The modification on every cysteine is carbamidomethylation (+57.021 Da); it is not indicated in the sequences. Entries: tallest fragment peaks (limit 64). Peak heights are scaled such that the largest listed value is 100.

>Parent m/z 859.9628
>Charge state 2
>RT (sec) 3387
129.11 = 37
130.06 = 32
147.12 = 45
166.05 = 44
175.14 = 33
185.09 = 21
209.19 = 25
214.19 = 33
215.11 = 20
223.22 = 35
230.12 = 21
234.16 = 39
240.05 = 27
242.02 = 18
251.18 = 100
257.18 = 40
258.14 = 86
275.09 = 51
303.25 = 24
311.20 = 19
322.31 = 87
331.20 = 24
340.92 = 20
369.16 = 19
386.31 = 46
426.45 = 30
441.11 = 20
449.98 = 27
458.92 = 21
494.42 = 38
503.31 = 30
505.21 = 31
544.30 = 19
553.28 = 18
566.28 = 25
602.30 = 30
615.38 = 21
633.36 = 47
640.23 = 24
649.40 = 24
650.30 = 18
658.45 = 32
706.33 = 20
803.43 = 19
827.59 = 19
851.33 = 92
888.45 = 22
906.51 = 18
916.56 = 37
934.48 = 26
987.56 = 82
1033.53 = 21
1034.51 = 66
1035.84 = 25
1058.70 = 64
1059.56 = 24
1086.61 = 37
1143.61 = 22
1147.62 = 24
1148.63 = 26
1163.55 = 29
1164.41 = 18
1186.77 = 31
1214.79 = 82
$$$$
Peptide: RGFNIQSLAVGATEQK, probability 99%
Modifications: none; Chemical formula: C74H123N23O24; Calculated monoisotopic mass: 1717.9111 Da; Explained intensity: 37%; Bonds covered: 10 of 15; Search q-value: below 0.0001; Protein match: Acetolactate synthase small subunit (ilvH, A0QUX7); Observed mass: 1717.911 Da; Order not shown by the fragments: R1-G2, F3-I5, Q6-S7, L8-A9
Peaks accounted for: 129.11 (a1) | 147.12 (y1) | 214.19 (b2) | 257.18 (y2-H2O) | 275.09 (y2) | 449.98 (y9-H2O(2+) or b8-H2O(2+)) | 458.92 (y9(2+) or b8(2+)) | 494.42 (b9(2+)) | 505.21 (y4) | 566.28 (y11(2+)) | 615.38 (y6-H2O) | 633.36 (y6) | 658.45 (b13(2+)) | 803.43 (b7 or y8) | 851.33 (precursor-H2O(2+)) | 916.56 (y9) | 987.56 (b9) | 1086.61 (b10) | 1143.61 (b11) | 1214.79 (b12)

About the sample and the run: The sample was obtained from Mycolicibacterium smegmatis. Protease used: trypsin. MS/MS acquired on Orbitrap Fusion. The fragment scans are low resolution (about ±0.5 m/z).